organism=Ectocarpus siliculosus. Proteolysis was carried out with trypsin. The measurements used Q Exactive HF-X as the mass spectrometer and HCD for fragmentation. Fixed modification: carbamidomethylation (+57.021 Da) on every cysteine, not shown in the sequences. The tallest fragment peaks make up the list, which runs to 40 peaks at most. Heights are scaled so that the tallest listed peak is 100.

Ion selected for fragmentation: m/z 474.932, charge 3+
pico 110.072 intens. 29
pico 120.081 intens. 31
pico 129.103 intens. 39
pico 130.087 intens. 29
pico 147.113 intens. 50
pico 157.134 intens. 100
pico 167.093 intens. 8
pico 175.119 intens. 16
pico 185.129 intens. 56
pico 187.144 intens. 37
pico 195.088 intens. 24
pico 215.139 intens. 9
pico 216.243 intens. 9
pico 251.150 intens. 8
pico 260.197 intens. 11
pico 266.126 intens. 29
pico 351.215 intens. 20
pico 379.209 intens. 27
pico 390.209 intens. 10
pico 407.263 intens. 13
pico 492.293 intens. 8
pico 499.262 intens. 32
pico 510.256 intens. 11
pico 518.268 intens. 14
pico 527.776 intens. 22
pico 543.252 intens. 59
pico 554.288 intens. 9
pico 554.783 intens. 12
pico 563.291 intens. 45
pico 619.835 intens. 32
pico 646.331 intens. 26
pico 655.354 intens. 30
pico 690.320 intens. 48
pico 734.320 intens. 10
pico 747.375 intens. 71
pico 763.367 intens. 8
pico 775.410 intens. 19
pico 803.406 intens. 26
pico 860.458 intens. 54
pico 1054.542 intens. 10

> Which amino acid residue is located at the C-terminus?
R (arginine).

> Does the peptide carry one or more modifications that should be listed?
None.

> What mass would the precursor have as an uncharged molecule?
Subtract 1.00728 from the m/z and multiply the result by 3: 1421.774 Da.

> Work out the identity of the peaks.
175.119: y_1, 390.209: y_3, 518.268: y_4, 646.331: y_5, 747.375: y_6, 860.458: y_7, 499.262: y_8(2+), 1054.542: y_9, 527.776: y_9(2+), 563.291: y_10(2+), 619.835: y_11(2+), 655.354: y_12(2+), 185.129: b_2, 554.288: y_10-H2O(2+), 554.783: y_10-NH3(2+), 157.134: a_2, 167.093: int GH-CO, 187.144: int LT-CO, 195.088: int GH, 215.139: int LT, 251.150: int HL, 266.126: int AGH, 379.209: int IAGH, 110.072: Imm-H

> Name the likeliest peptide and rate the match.
LAIAGHLTQQNTR - firm

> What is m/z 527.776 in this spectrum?
You are looking at y_9(2+) at m/z 527.776, which corresponds to the last 9 residues (GHLTQQNTR), charge 2+.

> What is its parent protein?
Light harvesting complex protein (LHCP48, D8LNK6), residues 85 to 97; the same sequence is also encoded elsewhere (other genes: 13).